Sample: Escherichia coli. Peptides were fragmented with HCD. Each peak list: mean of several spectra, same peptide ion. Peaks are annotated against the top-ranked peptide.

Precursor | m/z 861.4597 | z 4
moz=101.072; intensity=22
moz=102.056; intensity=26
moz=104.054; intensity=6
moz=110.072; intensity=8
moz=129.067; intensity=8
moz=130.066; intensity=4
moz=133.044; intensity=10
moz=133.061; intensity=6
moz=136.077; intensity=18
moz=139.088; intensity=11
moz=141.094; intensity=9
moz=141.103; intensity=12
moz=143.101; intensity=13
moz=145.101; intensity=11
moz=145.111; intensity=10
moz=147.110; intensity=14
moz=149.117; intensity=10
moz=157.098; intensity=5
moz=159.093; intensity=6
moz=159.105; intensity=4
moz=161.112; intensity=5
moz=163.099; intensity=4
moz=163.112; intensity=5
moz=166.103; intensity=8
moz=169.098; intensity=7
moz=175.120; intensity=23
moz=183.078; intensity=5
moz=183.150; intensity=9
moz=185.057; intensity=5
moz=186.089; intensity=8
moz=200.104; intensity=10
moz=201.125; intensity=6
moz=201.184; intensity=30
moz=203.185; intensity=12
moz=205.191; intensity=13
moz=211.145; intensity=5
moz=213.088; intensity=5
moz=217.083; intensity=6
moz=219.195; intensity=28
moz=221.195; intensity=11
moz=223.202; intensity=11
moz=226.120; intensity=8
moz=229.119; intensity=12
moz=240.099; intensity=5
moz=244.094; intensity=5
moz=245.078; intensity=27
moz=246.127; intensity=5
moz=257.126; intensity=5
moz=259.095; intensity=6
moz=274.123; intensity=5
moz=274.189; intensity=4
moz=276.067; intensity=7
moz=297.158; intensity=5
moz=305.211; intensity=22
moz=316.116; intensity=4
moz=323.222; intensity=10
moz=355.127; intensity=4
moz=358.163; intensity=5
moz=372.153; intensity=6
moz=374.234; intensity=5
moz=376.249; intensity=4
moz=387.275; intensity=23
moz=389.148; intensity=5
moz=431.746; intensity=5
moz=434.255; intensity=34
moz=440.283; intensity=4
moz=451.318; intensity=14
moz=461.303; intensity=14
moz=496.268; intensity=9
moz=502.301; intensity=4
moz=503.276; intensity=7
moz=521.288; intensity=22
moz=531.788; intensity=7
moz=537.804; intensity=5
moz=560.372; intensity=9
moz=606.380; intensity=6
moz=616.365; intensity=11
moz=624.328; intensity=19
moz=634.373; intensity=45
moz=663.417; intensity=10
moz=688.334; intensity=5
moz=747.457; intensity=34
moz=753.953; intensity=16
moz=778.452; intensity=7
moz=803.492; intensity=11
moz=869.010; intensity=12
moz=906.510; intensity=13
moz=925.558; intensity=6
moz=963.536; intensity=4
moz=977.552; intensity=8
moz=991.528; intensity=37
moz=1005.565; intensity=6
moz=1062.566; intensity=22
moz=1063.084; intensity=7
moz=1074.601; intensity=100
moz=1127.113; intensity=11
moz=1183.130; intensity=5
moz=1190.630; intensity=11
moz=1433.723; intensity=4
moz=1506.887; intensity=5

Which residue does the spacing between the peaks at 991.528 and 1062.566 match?
The spacing comes out at 71.038. That corresponds to alanine (A), residue mass 71.037.

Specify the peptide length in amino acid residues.
Residues: 26.

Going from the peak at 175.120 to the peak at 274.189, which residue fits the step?
Observed 99.069, residue mass 99.068, matched to valine (V).

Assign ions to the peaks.
101.07 Q immonium
102.06 E immonium
104.05 M immonium
129.07 internal GA
133.04 C(cam) immonium
136.08 Y immonium
141.10 internal PA-CO
169.10 internal PA
175.12 y1
186.09 internal QG
200.10 internal AQ
201.13 internal SL
217.08 internal DE-CO
226.12 internal PAG
229.12 internal LD
244.09 internal GAD
245.08 internal DE
246.13 internal C(+57.02)L-CO
257.13 internal AQG
274.12 internal C(+57.02)L
274.19 y2
276.07 internal DC(+57.02)
297.16 internal PAGA
305.21 cleaved tag
316.12 internal DEA
358.16 internal LDE
372.15 internal QGAD
387.28 y3
389.15 internal DC(+57.02)L
434.26 b1
502.30 y4
503.28 b2-H2O
521.29 b2
537.80 y10 2+
606.38 a3
616.37 b3-H2O
634.37 b3
663.42 internal MVK(+304.21)
747.46 b4
753.95 y11 2+
778.45 y6
803.49 y12 2+
869.01 y13 2+
906.51 y8
925.56 y14 2+
963.54 a6
977.55 y9
991.53 b6
1005.57 y15 2+
1062.57 b7
1063.08 y16 2+
1074.60 y10
1127.11 y18 2+
1190.63 b8
1433.72 b11
1506.89 y11

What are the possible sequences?
(+304.21)-ESLLDEAQGADC(+57.02)LMVK(+304.21)PAGAYLDIVR (prob. 99%)

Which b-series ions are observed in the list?
b1, b2, b3, b4, b6, b7, b8 and b11.

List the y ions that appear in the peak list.
y1, y2, y3, y4, y6, y8, y9, y10, y11, y12, y13, y14, y15, y16 and y18.

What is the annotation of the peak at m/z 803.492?
Ion y12 2+ is the peak at m/z 803.492: the last 12 residues (VKPAGAYLDIVR), charge 2+.

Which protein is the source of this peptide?
Delta-aminolevulinic acid dehydratase (hemB, P0ACB2), residues 232 to 257.